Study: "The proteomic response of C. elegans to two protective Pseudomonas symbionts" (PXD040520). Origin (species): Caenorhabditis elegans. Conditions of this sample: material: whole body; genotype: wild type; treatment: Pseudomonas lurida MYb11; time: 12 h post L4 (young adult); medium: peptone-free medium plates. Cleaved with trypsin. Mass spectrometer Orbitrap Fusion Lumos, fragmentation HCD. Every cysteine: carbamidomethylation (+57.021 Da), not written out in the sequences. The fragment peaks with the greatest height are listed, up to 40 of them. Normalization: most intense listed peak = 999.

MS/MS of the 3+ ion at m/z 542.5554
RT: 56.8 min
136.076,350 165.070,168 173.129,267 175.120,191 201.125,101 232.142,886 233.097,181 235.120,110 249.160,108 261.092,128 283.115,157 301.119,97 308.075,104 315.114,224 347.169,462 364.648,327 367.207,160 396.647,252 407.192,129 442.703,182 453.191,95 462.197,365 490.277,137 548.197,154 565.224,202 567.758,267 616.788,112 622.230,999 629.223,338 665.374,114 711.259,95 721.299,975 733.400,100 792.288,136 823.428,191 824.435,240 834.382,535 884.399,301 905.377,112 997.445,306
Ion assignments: y1 +R 175.12; y2 +G 232.14; y3 +N(+0.98) 347.17; y4 +D 462.20; y5 +C 622.23; y6 +V 721.30; y7 +I 834.38; y8 +Y 997.45; y9²⁺ +H 567.76; b2 +M(+15.99)C 308.08; b5 +SPH 629.22; b5²⁺ 315.11; b6 +Y 792.29; b6²⁺ 396.65; b7 +I 905.38; b7²⁺ 453.19; b5-CH4SO 565.22; PH internal 235.12; immonium Y 136.08
Proposed sequence: M(+15.99)CSPHYIVCDN(+0.98)GR [firm, 99%]
Calculated mass: 1624.6432 Da; Intensity explained: 67%; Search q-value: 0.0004; Protein's organism: Caenorhabditis elegans; Residues whose order the peaks leave open: M1-C2, S3-P4